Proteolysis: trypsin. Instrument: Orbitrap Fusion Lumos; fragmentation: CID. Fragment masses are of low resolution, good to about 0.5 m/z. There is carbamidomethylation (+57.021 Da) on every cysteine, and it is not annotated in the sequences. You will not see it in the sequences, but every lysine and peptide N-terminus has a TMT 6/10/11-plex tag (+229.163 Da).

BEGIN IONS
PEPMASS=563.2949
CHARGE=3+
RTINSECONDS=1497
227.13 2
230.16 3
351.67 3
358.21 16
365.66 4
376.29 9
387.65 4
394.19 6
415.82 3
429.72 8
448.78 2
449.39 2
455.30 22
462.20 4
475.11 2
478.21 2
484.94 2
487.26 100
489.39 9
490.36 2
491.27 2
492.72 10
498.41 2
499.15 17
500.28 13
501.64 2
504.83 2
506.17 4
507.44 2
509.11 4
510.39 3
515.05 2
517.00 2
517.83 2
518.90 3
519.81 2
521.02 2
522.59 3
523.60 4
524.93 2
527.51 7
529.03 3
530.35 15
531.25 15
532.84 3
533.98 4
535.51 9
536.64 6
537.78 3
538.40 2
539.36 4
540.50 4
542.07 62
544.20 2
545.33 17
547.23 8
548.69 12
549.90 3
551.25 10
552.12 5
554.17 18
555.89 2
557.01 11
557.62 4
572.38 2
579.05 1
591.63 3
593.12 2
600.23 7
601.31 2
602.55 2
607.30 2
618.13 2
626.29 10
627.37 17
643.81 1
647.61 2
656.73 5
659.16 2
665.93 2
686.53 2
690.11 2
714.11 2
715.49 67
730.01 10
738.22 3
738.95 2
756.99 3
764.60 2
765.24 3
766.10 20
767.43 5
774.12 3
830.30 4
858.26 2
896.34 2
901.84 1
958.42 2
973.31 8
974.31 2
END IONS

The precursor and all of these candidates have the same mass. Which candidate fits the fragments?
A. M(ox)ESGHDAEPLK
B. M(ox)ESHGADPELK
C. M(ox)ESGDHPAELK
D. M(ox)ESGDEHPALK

Answer: B

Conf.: 0.99
Peak labels: 358.21 = y4++ or y1-H2O | 376.29 = y1 | 394.19 = b5++ | 415.82 = y5++ | 429.72 = b6++ | 487.26 = b7++ | 489.39 = y2 | 490.36 = y2 isotope | 506.17 = b2 | 548.69 = y8++ | 600.23 = b9++ | 715.49 = y4